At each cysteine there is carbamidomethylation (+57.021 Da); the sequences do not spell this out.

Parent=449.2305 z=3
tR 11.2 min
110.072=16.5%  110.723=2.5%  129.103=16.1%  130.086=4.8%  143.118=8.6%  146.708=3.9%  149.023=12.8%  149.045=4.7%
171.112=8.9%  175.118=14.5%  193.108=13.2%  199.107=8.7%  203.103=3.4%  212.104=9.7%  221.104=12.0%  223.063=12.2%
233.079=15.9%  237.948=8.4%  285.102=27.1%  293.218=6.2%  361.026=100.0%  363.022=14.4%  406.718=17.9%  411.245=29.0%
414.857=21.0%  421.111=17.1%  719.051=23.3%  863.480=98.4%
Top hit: HM(+15.99)PTPNQLHVR
Assignment confidence: 90%
Mods: oxidation on M2
Calculated mass: 1344.6721 Da
Intensity explained: 37%
Bond coverage: 4 of 10
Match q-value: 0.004
Source protein: Malate synthase (MS1, Q6X898)
Residues: 384-394
Order taken from the database: H1-M2, P3-T4, P5-L8, H9-V10
Peak identities: y_7 = 863.48, y_3 = 411.25, b_2 = 285.10, imm. H = 110.07, y_1 = 175.12, b_2-64 = 221.10

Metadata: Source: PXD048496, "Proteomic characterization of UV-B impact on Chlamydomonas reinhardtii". Species sampled: Chlamydomonas reinhardtii. Experimental condition: material: cells, membrane-enriched pellet; treatment: control (UV-B blocked); time: 16 h; medium: High Salt Medium. Digested with trypsin. Acquired on Q Exactive HF.